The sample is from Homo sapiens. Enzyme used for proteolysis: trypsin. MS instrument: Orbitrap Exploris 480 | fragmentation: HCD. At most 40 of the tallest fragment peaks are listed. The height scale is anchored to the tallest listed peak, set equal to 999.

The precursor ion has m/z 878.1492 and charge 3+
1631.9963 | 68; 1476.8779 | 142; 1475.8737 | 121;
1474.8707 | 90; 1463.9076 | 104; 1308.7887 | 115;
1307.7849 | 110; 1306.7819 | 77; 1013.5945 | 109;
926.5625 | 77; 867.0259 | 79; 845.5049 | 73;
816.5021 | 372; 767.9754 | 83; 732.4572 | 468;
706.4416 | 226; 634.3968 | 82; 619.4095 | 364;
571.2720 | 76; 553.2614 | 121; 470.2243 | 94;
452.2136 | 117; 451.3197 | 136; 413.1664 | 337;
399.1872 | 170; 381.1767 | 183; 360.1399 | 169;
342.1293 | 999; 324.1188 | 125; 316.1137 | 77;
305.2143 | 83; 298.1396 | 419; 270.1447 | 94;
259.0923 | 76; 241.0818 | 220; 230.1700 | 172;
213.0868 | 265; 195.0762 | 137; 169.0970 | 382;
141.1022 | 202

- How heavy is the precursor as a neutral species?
  Applying (m/z − 1.00728) × 3 yields 2631.426 Da.

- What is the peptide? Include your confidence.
  (ac)-SETAPAETATPAPVEK(tmtpro)SPAK(tmtpro) [0.99]

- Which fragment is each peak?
  342.1293: b3-H2O | 732.4572: y8²⁺ | 298.1396: internal PAE | 169.0970: internal AP | 816.5021: y10²⁺ | 619.4095: y3 | 413.1664: b4-H2O | 706.4416: y4 | 241.0818: b2-H2O | 141.1022: internal AP-CO | 399.1872: internal ETAP | 360.1399: b3 | 451.3197: y1 | 1463.9076: y8 | 270.1447: internal TAP | 470.2243: internal PAETA | 767.9754: y9²⁺ | 305.2143: cleaved tag | 634.3968: y6²⁺ | 867.0259: y11²⁺ | 926.5625: internal PAPVEK(tmtpro) | 571.2720: internal PAETAT | 259.0923: b2 | 845.5049: internal PVEK(tmtpro)S | 1631.9963: y10

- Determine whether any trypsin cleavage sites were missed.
  1, located after K16.

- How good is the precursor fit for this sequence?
  The theoretical value, m/z 878.1490, yields a relative error of +0.2 ppm.